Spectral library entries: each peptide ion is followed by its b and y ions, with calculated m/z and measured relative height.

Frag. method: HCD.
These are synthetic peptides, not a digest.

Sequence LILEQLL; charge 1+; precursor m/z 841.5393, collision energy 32
132.102   18 <y1>
227.175   100 <b2>
245.186   14 <y2>
340.259   46 <b3>
373.245   18 <y3>
469.302   39 <b4>
502.287   2 <y4>
597.361   49 <b5>
615.371   4 <y5>
710.445   18 <b6>

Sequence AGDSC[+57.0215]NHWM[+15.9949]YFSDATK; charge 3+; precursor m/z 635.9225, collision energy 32
129.066   100 <b2>
147.113   71 <y1>
244.093   60 <b3>
248.160   57 <y2>
319.198   65 <y3>
331.125   9 <b4>
434.225   20 <y4>
521.257   67 <y5>
538.190   7 <b9++>
651.285   22 <y10++>
668.325   50 <y6>
708.306   17 <y11++>
742.257   10 <b7>
788.321   28 <y12++>
831.388   63 <y7>
831.837   69 <y13++>
889.351   44 <y14++>
917.862   58 <y15++>
978.424   20 <y8>
1164.503   19 <y9>

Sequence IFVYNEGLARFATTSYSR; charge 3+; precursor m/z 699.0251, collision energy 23
261.160   51 <b2>
360.228   13 <b3>
523.292   1 <b4>
544.778   2 <y9++>
580.296   4 <y10++>
582.314   2 <b10++>
613.294   2 <y5>
636.838   2 <y11++>
637.334   2 <b5>
655.848   1 <b11++>
665.349   13 <y12++>
691.367   1 <b12++>
714.342   4 <y6>
729.870   6 <y13++>
785.379   2 <y7>
786.892   21 <y14++>
868.424   59 <y15++>
917.958   100 <y16++>
932.447   2 <y8>
991.492   16 <y17++>

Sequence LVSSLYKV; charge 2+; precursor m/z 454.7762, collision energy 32
118.086   5 <y1>
213.160   51 <b2>
246.181   77 <y2>
300.192   4 <b3>
387.224   3 <b4>
409.245   39 <y3>
522.329   10 <y4>
609.361   11 <y5>
696.393   100 <y6>
795.461   19 <y7>

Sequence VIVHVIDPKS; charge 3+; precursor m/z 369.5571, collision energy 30
106.050   4 <y1>
213.160   11 <b2>
234.145   22 <y2>
331.198   100 <y3>
398.222   5 <y7++>
446.225   4 <y4>
447.756   2 <y8++>
449.287   31 <b4>
504.298   1 <y9++>
548.355   4 <b5>
559.309   4 <y5>
658.377   7 <y6>
795.436   4 <y7>

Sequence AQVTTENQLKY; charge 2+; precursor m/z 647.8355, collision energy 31
200.103   100 <b2>
299.171   15 <b3>
310.176   17 <y2>
400.219   4 <b4>
423.260   4 <y3>
665.362   10 <y5>
794.404   10 <y6>
895.452   16 <y7>
996.500   50 <y8>
1095.568   44 <y9>

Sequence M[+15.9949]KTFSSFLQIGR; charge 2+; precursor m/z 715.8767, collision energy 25
232.140   17 <y2>
276.138   100 <b2>
377.185   33 <b3>
820.468   33 <y7>
907.500   50 <y8>
1054.568   67 <y9>
1155.616   100 <y10>

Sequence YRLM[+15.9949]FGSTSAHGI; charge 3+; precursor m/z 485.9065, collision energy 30
132.102   74 <y1>
189.123   16 <y2>
290.649   38 <b4++>
320.172   23 <b2>
326.182   52 <y3>
392.694   11 <b6++>
397.219   12 <y4>
433.256   46 <b3>
436.210   8 <b7++>
484.251   36 <y5>
580.291   100 <b4>
585.299   44 <y6>
672.331   44 <y7>
727.360   17 <b5>
729.353   22 <y8>
784.381   20 <b6>
876.421   16 <y9>

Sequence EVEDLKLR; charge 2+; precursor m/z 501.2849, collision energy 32
175.119   22 <y1>
229.118   19 <b2>
265.195   13 <y4++>
288.203   26 <y2>
322.708   14 <y5++>
358.161   2 <b3>
387.229   22 <y6++>
416.298   39 <y3>
436.764   18 <y7++>
473.188   2 <b4>
529.382   51 <y4>
644.409   54 <y5>
773.452   100 <y6>
872.520   4 <y7>

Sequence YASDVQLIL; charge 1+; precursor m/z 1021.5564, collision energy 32
235.108   45 <b2>
245.186   11 <y2>
322.140   19 <b3>
358.270   2 <y3>
437.167   100 <b4>
486.329   7 <y4>
536.235   72 <b5>
664.294   74 <b6>
777.378   78 <b7>
890.462   10 <b8>

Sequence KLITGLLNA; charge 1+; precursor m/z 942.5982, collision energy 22
317.182   2 <y3>
355.270   3 <b3>
456.318   14 <b4>
513.340   9 <b5>
588.335   30 <y6>
626.424   51 <b6>
701.419   12 <y7>
739.508   100 <b7>
814.503   8 <y8>
853.551   51 <b8>

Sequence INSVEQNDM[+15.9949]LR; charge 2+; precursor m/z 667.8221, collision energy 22
175.119   12 <y1>
228.134   77 <b2>
288.203   8 <y2>
315.166   42 <b3>
414.235   18 <b4>
435.238   9 <y3>
461.208   9 <y7++>
510.743   5 <y8++>
543.277   15 <b5>
550.265   16 <y4>
554.259   38 <y9++>
611.280   43 <y10++>
664.308   41 <y5>
671.336   8 <b6>
785.379   3 <b7>
792.367   49 <y6>
900.406   2 <b8>
921.409   100 <y7>
1020.478   22 <y8>
1047.441   2 <b9>
1107.510   63 <y9>
1160.525   3 <b10>
1221.553   6 <y10>

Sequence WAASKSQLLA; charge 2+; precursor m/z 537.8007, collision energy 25
203.139   31 <y2>
258.124   60 <b2>
329.161   12 <b3>
416.193   5 <b4>
436.735   42 <b8++>
493.277   52 <b9++>
659.409   7 <y6>
746.441   29 <y7>
759.378   14 <b7>
817.478   100 <y8>
872.462   64 <b8>
888.515   40 <y9>
985.547   5 <b9>